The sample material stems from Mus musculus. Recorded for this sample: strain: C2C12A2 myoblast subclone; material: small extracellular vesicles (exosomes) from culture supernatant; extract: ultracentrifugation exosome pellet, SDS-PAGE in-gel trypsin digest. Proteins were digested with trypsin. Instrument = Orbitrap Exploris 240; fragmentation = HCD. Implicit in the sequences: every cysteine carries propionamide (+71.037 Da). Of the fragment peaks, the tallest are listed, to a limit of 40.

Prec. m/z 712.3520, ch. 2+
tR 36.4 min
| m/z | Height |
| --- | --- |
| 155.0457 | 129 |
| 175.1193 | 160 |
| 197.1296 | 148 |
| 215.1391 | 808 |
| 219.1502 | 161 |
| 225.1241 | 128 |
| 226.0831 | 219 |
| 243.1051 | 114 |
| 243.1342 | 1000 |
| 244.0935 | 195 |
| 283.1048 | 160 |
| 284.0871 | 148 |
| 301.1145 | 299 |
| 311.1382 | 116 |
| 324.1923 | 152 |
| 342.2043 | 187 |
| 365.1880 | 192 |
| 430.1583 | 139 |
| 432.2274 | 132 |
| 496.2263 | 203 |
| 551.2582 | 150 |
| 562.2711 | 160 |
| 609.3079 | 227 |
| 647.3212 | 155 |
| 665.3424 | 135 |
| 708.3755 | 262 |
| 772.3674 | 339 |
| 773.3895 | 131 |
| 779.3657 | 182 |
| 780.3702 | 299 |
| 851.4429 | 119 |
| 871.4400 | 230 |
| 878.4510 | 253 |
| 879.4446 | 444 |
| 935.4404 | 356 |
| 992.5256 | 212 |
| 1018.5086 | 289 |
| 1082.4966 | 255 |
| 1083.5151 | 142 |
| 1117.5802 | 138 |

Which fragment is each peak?
215.1391 (a2), 225.1241 (b2-H2O), 243.1342 (b2), 311.1382 (int(FY)), 324.1923 (b3-H2O), 342.2043 (b3), 365.1880 (y3), 432.2274 (y4-CH4SO), 496.2263 (y4), 609.3079 (y5), 708.3755 (y6-CH4SO), 772.3674 (y6), 871.4400 (y7-CH4SO), 935.4404 (y7), 1018.5086 (y8-CH4SO), 1082.4966 (y8), 1117.5802 (y9-CH4SO)

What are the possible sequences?
ELVFYYLMM[Oxidation]AK [strong]

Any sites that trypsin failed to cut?
No.